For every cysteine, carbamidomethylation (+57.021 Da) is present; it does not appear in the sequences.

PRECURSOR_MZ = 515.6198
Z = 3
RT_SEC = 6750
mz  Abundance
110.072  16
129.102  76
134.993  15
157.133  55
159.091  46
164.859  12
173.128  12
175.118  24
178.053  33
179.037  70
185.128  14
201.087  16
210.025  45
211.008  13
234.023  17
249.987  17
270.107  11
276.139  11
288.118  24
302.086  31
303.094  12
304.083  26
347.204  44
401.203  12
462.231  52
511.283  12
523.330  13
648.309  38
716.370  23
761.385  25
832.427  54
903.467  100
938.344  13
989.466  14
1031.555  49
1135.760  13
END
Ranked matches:
#1 IAESIKAALWDATR	0.50
#2 LAESIKAALWDATR	0.50
The I/L forms fit the peaks equally well.
Observed mass: 1543.838 Da
Fragment annotation, assuming the first: a2 = 157.133, W immonium = 159.091, y1 = 175.118, b2 = 185.128, internal AE = 201.087, internal AES-H2O = 270.107, internal AES = 288.118, y3 = 347.204, b4 = 401.203, y4 = 462.231, y5 = 648.309, y13 2+ = 716.370, y6 = 761.385, y7 = 832.427, y8 = 903.467, y9 = 1031.555

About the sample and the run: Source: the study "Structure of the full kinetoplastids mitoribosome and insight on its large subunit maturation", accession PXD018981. Species in the dataset: Leishmania tarentolae and Trypanosoma cruzi cruzi. Peptides were generated by digestion with trypsin. Acquisition instrument: Q Exactive.